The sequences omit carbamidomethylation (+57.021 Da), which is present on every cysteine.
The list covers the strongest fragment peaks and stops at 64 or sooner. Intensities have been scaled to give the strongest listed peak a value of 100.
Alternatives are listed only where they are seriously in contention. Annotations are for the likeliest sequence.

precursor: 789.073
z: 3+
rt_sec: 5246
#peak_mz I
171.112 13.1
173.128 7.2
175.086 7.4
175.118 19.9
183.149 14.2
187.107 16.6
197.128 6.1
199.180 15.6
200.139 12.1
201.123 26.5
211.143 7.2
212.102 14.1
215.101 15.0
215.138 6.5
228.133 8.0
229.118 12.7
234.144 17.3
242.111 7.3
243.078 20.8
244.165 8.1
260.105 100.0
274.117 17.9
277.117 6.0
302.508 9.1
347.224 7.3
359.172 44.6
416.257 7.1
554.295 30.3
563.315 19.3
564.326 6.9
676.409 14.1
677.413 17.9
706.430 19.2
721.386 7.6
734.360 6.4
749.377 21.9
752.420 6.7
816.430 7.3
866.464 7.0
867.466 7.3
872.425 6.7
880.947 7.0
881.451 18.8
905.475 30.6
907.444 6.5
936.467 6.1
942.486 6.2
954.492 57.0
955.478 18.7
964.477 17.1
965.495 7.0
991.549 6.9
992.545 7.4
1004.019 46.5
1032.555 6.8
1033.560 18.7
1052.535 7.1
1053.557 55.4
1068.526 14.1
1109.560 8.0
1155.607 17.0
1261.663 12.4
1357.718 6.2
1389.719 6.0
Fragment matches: 260.105 [b2] | 954.492 [y16²⁺] | 1053.557 [y18²⁺] | 1004.019 [y17²⁺] | 359.172 [b3] | 905.475 [y8] | 201.123 [int(LS)] | 749.377 [y6] | 243.078 [b2-NH3] | 563.315 [y5] | 1033.560 [y9] | 274.117 [int(WS)] | 234.144 [y2] | 229.118 [int(DL)] | 1261.663 [y11] | 200.139 [int(QV-CO)] | 228.133 [int(QV)] | 347.224 [y3] | 816.430 [y14²⁺] | 173.128 [int(LS-CO)] | 880.947 [y15²⁺] | 872.425 [y15-NH3²⁺] | 734.360 [b6] | 936.467 [b16-H2O²⁺] | 1389.719 [y12] | 277.117 [int(FE)]
Shortlist:
* MQVVFEELQDLKGVWSELSK, probability 0.99
Mods: none | Chemical formula: C107H169N25O33S | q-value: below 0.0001 | Neutral mass: 2364.197 Da

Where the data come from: The sample material stems from Nasonia vitripennis. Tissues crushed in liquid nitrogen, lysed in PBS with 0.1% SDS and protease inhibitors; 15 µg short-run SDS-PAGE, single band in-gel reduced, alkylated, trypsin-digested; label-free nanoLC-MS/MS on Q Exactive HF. The proteins underwent trypsin digestion. The instrument in this experiment was Q Exactive HF.